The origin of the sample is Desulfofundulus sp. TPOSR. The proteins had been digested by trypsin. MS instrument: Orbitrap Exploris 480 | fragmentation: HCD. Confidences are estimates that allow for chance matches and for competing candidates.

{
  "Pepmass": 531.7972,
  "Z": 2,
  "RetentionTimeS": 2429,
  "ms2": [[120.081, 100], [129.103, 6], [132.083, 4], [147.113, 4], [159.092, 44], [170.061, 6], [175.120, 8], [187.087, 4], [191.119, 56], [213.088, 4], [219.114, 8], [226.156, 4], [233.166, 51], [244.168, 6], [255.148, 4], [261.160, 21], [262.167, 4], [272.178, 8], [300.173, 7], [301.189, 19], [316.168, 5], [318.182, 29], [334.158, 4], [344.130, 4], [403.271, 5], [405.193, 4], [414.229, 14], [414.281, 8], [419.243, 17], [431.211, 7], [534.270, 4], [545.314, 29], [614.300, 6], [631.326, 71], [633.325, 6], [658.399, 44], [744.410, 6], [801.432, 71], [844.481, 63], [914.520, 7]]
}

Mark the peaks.
147.113 [y1 +K], 244.168 [y2 +P], 301.189 [y3 +G], 545.314 [y5 +MI], 658.399 [y6 +I], 844.481 [y7 +W], 219.114 [b2 +AF], 405.193 [b3 +W], 129.103 [y1-H2O], 226.156 [y2-H2O], 414.229 [y7-NH3 2+], 191.119 [a2], 272.178 [WI-CO internal], 300.173 [WI internal], 334.158 [FW internal], 431.211 [WIM internal], 120.081 [Imm-F], 159.092 [Imm-W]

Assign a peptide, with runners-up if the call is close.
  AFWIMIGPK (0.99)

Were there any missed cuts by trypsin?
Missed cleavages: none.